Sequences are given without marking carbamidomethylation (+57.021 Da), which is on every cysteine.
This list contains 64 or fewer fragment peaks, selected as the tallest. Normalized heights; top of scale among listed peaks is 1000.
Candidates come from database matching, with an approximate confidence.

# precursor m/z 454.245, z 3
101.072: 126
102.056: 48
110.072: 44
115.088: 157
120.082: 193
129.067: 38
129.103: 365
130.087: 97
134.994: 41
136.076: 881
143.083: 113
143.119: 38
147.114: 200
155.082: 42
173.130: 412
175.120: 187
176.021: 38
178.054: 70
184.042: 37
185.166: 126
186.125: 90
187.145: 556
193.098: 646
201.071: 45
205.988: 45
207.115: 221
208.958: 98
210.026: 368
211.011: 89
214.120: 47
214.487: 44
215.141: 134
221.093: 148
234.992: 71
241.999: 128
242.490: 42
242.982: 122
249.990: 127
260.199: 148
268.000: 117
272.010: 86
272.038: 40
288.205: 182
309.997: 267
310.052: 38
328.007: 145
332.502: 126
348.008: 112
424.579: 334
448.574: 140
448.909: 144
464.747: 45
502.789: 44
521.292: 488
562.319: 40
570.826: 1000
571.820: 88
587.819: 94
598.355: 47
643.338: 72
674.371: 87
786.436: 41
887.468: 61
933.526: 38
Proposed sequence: GYVLREPEELR
Confidence in the match: 99%
Observed mass: 1359.713 Da
Fragment ions: {"y1": 175.120, "y2": 288.205, "y5": 643.338, "y7²⁺": 464.747, "y8²⁺": 521.292, "y9²⁺": 570.826, "b2": 221.093, "y9-NH3²⁺": 562.319, "a2": 193.098, "prec-NH3³⁺": 448.574, "imm(E)": 102.056, "imm(Y)": 136.076, "prec-NH3³⁺+i": 448.909}

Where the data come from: The enzyme used for digestion was trypsin. The data come from Q Exactive.